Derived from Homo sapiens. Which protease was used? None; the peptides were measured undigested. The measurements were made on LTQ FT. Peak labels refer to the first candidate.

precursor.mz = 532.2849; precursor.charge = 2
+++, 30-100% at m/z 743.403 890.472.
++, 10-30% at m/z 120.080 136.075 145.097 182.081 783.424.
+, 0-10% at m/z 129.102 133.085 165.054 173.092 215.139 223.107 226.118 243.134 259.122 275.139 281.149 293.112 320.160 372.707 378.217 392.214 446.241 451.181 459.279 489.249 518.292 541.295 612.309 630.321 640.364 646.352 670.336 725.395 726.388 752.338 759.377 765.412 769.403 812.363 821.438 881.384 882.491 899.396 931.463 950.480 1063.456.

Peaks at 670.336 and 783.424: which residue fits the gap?
The observed gap, 113.088, agrees with the residue mass of leucine or isoleucine (L/I), 113.084.

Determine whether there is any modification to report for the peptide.
None.

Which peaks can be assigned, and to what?
immonium Y at 136.075, y(1) at 182.081, a(2) at 215.139, b(2) at 243.134, y(2) at 281.149, b(7)++ at 392.214, b(6) at 670.336, b(7)-H2O at 765.412, b(7) at 783.424, y(7) at 821.438, b(8) at 882.491, y(8) at 950.480

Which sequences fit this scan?
1. IEKDPSLVY (prob. 0.98)

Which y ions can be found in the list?
y1, y2, y7 and y8.

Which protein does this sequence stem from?
Sperm-associated antigen 1 (SPAG1, Q07617), residues 862 to 870.